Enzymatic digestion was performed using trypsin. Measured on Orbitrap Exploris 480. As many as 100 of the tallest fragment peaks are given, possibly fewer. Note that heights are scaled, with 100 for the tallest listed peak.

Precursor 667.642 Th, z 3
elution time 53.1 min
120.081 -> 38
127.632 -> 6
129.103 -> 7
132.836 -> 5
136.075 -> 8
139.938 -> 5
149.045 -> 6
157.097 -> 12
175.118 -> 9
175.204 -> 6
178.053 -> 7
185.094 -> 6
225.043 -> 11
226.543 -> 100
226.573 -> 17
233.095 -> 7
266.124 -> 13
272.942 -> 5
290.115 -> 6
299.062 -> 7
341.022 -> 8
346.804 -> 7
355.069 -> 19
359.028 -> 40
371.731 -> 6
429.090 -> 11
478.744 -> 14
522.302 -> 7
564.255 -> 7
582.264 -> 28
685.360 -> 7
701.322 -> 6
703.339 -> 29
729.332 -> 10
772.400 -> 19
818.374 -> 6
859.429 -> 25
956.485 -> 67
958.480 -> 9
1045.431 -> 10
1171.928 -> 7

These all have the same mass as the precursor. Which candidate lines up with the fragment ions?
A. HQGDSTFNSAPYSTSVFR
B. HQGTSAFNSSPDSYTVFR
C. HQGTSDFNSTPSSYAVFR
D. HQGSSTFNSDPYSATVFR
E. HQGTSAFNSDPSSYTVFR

HQGTSAFNSDPSSYTVFR, option E. The b and y ion matches total 6 for A, 7 for B, 2 for C, 3 for D and 11 for E.

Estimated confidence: 0.99
Fragment assignments:
* 120.08 = immonium F
* 136.08 = immonium Y
* 175.12 = y1
* 266.12 = b2
* 478.74 = y8 2+
* 522.30 = y4
* 564.26 = b6-H2O
* 582.26 = b6
* 685.36 = y5
* 701.32 = y12-H2O 2+
* 729.33 = b7
* 772.40 = y6
* 859.43 = y7
* 956.49 = y8
* 1045.43 = b10